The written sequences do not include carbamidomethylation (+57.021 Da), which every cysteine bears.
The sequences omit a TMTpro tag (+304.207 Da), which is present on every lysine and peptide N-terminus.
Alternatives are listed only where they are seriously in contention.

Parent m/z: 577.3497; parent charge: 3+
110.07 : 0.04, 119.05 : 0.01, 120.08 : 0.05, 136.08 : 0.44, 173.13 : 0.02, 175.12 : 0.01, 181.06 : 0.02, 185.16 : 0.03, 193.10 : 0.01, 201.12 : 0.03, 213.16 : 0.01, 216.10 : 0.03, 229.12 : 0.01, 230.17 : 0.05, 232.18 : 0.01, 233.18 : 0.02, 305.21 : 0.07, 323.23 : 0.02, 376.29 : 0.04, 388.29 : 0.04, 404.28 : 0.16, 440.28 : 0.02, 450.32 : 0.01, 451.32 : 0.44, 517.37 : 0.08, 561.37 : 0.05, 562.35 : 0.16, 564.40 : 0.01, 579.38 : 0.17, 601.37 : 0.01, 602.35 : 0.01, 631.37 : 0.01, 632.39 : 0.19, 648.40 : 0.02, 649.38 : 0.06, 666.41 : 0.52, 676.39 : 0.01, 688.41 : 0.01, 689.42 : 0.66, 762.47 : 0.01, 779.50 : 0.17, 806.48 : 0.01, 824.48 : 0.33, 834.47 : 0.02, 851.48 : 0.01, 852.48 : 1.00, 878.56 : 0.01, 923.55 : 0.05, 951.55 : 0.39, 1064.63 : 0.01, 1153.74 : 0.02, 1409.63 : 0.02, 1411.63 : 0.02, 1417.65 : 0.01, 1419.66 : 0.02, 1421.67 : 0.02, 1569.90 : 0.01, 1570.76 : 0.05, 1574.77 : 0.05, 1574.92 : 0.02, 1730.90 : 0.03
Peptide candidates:
* VLDGYVISQK, 99%
Mods: only the fixed ones; Molecular formula: C67[13C]14H134N14[15N]4O22; Monoisotopic mass: 1729.0271 Da; Mass error: +0.1 ppm; Matched intensity: 88%; Backbone bonds with an ion: 9 of 9; Protein: Centrosomal protein of 97 kDa (Cep97, D4AC95); Position in protein: 232-241; Measured neutral mass: 1729.027 Da; Order taken from the database: none
Identified fragments: {"852.48": "b5", "689.42": "b4", "666.41": "y3", "136.08": "immonium Y", "451.32": "y1", "951.55": "b6", "824.48": "a5", "632.39": "b3", "579.38": "y2", "779.50": "y4", "562.35": "y2-NH3", "404.28": "b1", "517.37": "b2", "305.21": "whole tag", "649.38": "y3-NH3", "923.55": "a6", "561.37": "y2-H2O", "376.29": "a1", "216.10": "int SQ", "185.16": "int VI-CO", "201.12": "int IS", "648.40": "y3-H2O", "834.47": "b5-H2O", "173.13": "int IS-CO", "762.47": "y4-NH3", "1064.63": "b7", "229.12": "int LD", "213.16": "int VI", "878.56": "y5"}

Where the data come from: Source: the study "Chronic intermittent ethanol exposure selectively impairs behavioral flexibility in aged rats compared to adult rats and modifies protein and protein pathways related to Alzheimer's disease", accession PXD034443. Sample: Rattus norvegicus. Experimental condition: material: hippocampus; time: young adult (8 weeks old at start); tmt mix: ethanol gavage and water gavage rats; fraction: 11. Cleavage enzyme: trypsin. The experiment used Q Exactive HF as its mass spectrometer.